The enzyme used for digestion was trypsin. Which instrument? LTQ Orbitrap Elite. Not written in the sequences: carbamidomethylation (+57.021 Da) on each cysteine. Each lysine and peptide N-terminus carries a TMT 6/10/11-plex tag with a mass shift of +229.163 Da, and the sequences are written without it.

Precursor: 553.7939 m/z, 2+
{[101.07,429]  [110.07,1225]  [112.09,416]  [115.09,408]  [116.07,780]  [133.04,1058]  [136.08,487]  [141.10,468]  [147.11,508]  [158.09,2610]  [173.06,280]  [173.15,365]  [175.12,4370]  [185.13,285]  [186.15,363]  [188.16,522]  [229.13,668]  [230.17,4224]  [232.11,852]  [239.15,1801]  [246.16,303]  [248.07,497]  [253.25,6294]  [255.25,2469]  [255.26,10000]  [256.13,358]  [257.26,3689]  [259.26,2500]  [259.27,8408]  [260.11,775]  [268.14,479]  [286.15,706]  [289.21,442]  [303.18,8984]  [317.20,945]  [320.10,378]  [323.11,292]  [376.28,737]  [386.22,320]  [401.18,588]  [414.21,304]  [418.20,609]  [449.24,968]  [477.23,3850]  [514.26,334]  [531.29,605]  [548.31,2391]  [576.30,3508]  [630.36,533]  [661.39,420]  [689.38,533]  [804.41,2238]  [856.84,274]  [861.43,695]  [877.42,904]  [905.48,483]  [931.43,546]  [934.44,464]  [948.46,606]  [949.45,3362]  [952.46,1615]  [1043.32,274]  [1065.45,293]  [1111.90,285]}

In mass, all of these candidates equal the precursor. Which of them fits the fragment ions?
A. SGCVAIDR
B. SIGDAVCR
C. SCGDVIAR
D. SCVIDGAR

Option D, SCVIDGAR. Compare the matched b and y ions: 2 for A, 2 for B, 6 for C and 12 for D.

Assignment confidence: 99%
Identified fragments: 112.09 -> R-NH3 immonium, 133.04 -> C(cam) immonium, 158.09 -> y1-NH3, 175.12 -> y1, 229.13 -> y2-NH3, 230.17 -> intact tag, 246.16 -> y2, 286.15 -> y3-NH3, 289.21 -> a1, 303.18 -> y3, 317.20 -> b1, 401.18 -> y4-NH3, 418.20 -> y4, 449.24 -> a2, 477.23 -> b2, 514.26 -> y5-NH3, 531.29 -> y5, 548.31 -> a3, 576.30 -> b3, 630.36 -> y6, 661.39 -> a4, 689.38 -> b4, 804.41 -> b5, 861.43 -> b6